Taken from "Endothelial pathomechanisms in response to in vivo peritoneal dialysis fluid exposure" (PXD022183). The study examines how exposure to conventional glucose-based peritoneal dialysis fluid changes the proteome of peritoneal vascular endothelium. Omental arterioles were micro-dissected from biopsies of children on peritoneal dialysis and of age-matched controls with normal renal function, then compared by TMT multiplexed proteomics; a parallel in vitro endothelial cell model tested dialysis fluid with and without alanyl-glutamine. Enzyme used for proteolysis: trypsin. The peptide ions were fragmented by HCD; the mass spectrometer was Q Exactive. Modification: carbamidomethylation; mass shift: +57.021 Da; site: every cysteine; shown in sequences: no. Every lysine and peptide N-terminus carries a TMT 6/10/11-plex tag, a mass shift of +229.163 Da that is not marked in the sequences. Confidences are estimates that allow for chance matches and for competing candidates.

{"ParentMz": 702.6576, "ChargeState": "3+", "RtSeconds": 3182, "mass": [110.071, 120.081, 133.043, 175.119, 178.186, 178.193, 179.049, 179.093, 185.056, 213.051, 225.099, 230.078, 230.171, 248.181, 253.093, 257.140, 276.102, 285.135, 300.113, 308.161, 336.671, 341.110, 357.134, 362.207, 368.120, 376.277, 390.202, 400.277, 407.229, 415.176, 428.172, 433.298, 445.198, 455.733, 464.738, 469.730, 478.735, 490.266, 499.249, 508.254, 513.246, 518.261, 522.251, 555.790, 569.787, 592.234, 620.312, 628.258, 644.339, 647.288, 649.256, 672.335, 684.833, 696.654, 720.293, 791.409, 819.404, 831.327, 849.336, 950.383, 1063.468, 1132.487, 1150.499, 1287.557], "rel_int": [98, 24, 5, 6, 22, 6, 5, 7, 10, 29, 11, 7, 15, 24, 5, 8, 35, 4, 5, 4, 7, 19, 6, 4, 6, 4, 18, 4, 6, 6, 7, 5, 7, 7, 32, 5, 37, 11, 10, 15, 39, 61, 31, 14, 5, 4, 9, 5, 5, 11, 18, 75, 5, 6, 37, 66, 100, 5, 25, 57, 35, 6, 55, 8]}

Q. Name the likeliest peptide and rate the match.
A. CQPGFHSLTEAGCRPC (0.99)

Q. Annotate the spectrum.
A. 110.071: Imm-H; 120.081: Imm-F; 133.043: Imm-C(cam); 179.049: y1; 225.099: int HS; 230.171: tag ion; 257.140: int FH-CO; 276.102: y2; 285.135: int FH; 362.207: a1; 390.202: b1; 415.176: y3-NH3; 445.198: int AGCR; 469.730: b6-H2O++; 478.735: b6++; 490.266: a2; 513.246: b7-H2O++; 518.261: b2; 522.251: b7++; 569.787: b8-H2O++; 592.234: y4; 620.312: b9-H2O++; 644.339: a4; 649.256: y5; 672.335: b4; 684.833: b10-H2O++; 696.654: prec-H2O+++; 720.293: y6; 791.409: a5; 819.404: b5; 831.327: y7-H2O; 849.336: y7; 950.383: y8; 1063.468: y9; 1132.487: y10-H2O; 1150.499: y10; 1287.557: y11

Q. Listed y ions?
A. y1, y2, y4, y5, y6, y7, y8, y9, y10 and y11.